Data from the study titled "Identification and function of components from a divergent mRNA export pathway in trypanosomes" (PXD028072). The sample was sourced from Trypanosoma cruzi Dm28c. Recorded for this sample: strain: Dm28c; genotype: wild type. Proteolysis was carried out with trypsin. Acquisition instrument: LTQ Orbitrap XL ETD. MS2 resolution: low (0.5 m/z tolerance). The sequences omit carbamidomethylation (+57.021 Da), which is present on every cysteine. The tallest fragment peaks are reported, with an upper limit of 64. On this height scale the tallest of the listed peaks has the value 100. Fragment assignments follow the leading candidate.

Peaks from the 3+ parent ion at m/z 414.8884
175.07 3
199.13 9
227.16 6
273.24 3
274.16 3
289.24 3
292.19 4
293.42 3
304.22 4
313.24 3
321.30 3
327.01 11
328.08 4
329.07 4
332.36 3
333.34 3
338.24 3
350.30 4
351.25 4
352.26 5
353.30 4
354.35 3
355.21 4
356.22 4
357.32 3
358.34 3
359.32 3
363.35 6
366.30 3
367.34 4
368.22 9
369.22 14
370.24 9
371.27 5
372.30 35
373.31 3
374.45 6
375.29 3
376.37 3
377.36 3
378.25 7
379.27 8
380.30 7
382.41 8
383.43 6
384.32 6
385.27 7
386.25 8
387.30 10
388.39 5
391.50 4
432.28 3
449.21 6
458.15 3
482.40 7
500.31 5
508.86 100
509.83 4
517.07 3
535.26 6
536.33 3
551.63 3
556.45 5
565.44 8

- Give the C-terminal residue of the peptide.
  Lysine, symbol K.

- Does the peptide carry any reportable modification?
  No, none to report.

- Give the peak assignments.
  [(372.30, "y3"), (508.86, "y9++"), (565.44, "y10++"), (385.27, "b4"), (199.13, "a2"), (373.31, "y3 isotope")]

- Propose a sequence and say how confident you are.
  IITGDPNCKPK, strong

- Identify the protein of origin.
  ATP-dependent zinc metallopeptidase (TCDM_05053, V5BP04), residues 370 to 380.

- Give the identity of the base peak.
  It is y9++ at m/z 508.86: the last 9 residues (TGDPNCKPK), charge 2+.

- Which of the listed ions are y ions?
  y3, y9 and y10.